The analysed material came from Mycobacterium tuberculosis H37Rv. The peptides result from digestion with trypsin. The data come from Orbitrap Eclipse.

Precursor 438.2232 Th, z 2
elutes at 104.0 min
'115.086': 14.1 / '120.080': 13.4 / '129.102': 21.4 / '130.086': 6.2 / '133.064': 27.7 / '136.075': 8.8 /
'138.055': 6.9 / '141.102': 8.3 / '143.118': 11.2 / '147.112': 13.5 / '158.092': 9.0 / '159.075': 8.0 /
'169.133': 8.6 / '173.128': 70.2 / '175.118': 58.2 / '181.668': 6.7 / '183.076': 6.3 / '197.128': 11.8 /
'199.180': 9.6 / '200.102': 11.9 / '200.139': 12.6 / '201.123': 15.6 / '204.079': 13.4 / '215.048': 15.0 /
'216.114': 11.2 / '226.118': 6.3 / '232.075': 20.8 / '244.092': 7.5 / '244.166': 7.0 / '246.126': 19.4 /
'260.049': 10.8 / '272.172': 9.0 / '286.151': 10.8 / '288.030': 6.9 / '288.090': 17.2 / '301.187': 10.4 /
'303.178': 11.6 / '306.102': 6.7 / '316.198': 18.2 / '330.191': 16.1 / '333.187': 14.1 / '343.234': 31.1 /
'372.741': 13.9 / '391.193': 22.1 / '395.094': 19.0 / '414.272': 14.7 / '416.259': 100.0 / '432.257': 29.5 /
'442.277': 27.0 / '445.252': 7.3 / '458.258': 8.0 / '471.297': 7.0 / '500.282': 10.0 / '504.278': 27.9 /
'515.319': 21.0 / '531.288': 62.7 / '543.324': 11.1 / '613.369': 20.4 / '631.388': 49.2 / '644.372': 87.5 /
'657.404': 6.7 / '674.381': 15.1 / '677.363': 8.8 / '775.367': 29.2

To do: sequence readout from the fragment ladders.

Precursor at m/z 438.2232 and 2+, hence neutral mass 874.432 Da.

With water plus a proton (19.018) as the starting point, the y ladder from the C-terminus reads:
y1 175.118: +156.100 = R
y2 303.178: +128.060 = Q
y3 416.259: +113.081 = L/I
y4 531.288: +115.029 = D
y5 644.372: +113.084 = L/I
MH+ minus the last y ion: 231.07 = a gap consistent with A + C(+57.02)

Putting the steps together: <231.07>LDLQR. This is not a full sequence. L = Leu or Ile.

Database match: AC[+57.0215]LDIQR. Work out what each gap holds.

231.07 Da is AC[+57.0215], whose residues add up to 231.068.
Total: 874.433 Da calculated, 874.432 Da from the precursor.

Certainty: near certain
Interpreted peaks: 416.259 -> y3, 644.372 -> y5, 531.288 -> y4, 175.118 -> y1, 232.075 -> b2, 204.079 -> a2, 303.178 -> y2, 286.151 -> y2-NH3, 158.092 -> y1-NH3